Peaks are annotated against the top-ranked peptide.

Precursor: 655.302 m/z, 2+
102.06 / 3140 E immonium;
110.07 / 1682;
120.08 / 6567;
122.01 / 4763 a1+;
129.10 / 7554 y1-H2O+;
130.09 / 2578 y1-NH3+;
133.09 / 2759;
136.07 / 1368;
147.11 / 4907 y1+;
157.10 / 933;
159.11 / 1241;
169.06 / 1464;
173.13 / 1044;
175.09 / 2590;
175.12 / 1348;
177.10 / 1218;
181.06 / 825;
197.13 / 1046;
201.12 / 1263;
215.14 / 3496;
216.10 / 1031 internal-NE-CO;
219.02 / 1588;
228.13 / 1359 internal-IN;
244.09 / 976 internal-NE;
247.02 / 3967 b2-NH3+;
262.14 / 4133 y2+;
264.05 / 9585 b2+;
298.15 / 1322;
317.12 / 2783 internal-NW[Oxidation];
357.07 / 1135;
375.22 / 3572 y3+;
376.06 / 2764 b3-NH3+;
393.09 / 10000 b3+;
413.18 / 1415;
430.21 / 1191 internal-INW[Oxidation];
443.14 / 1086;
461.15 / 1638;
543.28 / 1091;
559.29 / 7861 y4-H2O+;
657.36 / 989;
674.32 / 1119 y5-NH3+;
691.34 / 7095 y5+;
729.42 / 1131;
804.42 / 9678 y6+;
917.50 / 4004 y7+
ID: C[Methylthio]NEIINW[Oxidation]LDK [75%]
Neutral mass: 1308.589 Da

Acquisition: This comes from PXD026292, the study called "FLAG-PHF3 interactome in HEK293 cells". This one is from Homo sapiens. Recorded for this sample: strain: HEK293T; material: cells (anti-FLAG immunoprecipitate); time: 48 h after transfection; extract: glycine eluate, trypsin digest. Enzyme: trypsin. Mass spectrometer: Q Exactive. Fragmentation method: HCD.